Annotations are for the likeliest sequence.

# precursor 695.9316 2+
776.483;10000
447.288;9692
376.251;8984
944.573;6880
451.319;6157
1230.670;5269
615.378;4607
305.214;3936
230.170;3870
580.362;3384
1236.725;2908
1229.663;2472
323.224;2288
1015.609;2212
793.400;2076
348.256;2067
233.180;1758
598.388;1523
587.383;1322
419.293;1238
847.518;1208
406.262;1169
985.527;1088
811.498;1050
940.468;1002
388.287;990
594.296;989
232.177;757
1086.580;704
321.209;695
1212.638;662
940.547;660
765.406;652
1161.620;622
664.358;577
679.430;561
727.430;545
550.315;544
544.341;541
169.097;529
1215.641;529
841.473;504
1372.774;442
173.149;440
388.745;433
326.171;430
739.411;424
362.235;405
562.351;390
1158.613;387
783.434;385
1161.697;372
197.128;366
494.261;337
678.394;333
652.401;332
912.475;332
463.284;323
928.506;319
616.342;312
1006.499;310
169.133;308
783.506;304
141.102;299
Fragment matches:
451.319,y1+ +K[TMTpro]
580.362,y2+ +E
679.430,y3+ +V
776.483,y4+ +P
388.745,y4++
847.518,y5+ +A
944.573,y6+ +P
1015.609,y7+ +A
376.251,b1+ +[TMTpro]-A
447.288,b2+ +A
544.341,b3+ +P
615.378,b4+ +A
811.498,b6+ +PV
940.547,b7+ +E
562.351,y2-H2O+
348.256,a1+
419.293,a2+
587.383,a4+
783.506,a6+
141.102,internal-AP-CO
169.097,internal-AP
169.133,internal-PV-CO
197.128,internal-PV
326.171,internal-PVE
494.261,internal-PAPVE
305.214,intact tag
Ranked matches:
  [TMTpro]-AAPAPVEK[TMTpro]	very high, 99%
Modified residues: a TMTpro tag on the N-terminus and a TMTpro tag on K8
Formula: C51[13C]14H109N11[15N]4O17
Calculated monoisotopic mass: 1389.8477 Da
Mass error: +0.7 ppm
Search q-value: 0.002
Measured neutral mass: 1389.849 Da
Peptide ends: one end was not made by the enzyme
Residues whose order the peaks leave open: none

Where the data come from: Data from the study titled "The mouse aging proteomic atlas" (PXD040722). The sample is from Mus musculus. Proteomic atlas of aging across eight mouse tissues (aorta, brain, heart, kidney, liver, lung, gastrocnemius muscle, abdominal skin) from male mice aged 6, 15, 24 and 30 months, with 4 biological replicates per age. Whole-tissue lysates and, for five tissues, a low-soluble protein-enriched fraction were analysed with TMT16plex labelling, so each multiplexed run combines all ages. Sample conditions: strain: C57BL/6J; genotype: wild type; mixed in run: ages 6, 15, 24 and 30 months. Digest: trypsin. Data were collected on Orbitrap Fusion Lumos.